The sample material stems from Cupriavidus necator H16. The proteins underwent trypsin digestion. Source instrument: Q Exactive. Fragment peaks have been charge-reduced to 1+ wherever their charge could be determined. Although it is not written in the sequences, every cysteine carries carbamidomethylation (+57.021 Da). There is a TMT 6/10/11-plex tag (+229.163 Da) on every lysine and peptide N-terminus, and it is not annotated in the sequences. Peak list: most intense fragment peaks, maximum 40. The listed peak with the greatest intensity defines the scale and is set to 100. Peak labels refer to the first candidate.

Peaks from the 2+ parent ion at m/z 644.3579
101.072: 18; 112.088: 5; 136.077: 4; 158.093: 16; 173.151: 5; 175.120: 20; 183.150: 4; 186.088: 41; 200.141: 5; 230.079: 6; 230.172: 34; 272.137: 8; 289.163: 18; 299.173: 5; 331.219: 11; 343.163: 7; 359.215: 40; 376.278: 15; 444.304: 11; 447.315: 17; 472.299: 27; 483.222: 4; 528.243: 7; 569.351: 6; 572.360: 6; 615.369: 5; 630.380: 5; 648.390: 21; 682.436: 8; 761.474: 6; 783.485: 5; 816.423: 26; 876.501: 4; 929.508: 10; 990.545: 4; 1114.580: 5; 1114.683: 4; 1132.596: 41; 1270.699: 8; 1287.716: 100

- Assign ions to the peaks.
  175.120,y1 +R
289.163,y2 +N
816.423,y7
929.508,y8 +I
359.215,b1 +E
472.299,b2 +I
569.351,b3 +P
682.436,b4 +I
783.485,b5 +T
158.093,y1-NH3
272.137,y2-NH3
331.219,a1
444.304,a2
1287.716,parent
112.088,Imm-R-NH3
230.172,cleaved tag

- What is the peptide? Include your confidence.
  1. EIPITSQ(+0.98)NR (very strong)